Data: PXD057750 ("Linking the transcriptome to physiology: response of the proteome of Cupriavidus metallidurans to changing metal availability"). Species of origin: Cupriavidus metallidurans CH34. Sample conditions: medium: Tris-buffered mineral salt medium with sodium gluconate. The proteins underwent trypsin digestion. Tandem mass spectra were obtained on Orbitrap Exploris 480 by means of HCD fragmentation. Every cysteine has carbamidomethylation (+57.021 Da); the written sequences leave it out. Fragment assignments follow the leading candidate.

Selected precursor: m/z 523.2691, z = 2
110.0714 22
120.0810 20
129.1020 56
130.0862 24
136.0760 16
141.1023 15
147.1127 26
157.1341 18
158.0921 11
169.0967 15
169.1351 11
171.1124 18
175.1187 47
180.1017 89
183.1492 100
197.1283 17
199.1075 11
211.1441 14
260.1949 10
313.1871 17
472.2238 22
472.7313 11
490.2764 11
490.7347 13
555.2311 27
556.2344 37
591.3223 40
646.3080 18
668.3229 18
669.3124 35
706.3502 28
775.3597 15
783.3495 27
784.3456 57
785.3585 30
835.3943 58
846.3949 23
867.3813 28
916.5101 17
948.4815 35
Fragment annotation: 183.1492 -> a2, 835.3943 -> y7, 175.1187 -> y1, 591.3223 -> y5, 948.4815 -> y8, 706.3502 -> y6, 120.0810 -> Imm-F, 211.1441 -> b2, 158.0921 -> y1-NH3, 490.2764 -> y4
Shortlist:
1. PIEDTPAFR (prob. 99%)
PTMs: none
Chemical formula: C47H72N12O15
Mass error: -0.3 ppm
Share of listed intensity explained: 33%
Bonds covered: 6 of 8
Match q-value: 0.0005
Protein match: C-terminal processing peptidase (ctpA, Q1LRU0)
Residues: 118-126
Order not shown by the fragments: P6-F8